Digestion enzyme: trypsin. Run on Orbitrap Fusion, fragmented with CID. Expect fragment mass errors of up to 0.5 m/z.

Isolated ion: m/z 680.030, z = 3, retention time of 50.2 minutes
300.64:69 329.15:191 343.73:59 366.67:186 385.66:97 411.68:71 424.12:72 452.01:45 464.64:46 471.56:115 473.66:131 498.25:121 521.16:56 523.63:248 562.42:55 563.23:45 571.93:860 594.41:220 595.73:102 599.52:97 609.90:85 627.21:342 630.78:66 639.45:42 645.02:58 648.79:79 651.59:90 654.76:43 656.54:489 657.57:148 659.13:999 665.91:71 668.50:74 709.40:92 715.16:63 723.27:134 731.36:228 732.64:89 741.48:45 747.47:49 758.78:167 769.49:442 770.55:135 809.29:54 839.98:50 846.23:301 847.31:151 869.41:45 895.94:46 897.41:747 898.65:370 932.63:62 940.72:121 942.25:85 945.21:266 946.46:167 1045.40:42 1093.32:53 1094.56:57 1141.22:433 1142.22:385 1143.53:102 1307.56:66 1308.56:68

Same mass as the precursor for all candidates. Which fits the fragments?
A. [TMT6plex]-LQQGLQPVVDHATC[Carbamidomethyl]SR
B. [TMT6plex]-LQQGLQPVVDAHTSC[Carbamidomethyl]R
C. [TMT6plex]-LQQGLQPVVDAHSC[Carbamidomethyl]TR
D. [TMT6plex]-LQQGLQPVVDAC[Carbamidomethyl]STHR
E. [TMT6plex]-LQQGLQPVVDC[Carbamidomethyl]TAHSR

Choose A, [TMT6plex]-LQQGLQPVVDHATC[Carbamidomethyl]SR. Compare the matched b and y ions: 20 for A, 18 for B, 17 for C, 15 for D and 15 for E.

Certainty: very strong, 99%
Labelled peaks:
ion	m/z
b2	471.56
y8^2	473.66
y10-H2O^2	562.42
y5	594.41
b3	599.52
b4-NH3	639.45
b4	656.54
b4+i	657.57
b11^2	723.27
y6	731.36
a5	741.48
b12^2	758.78
b5	769.49
b5+i	770.55
b13^2	809.29
y7	846.23
y7+i	847.31
b6	897.41
b15^2	932.63
y8	945.21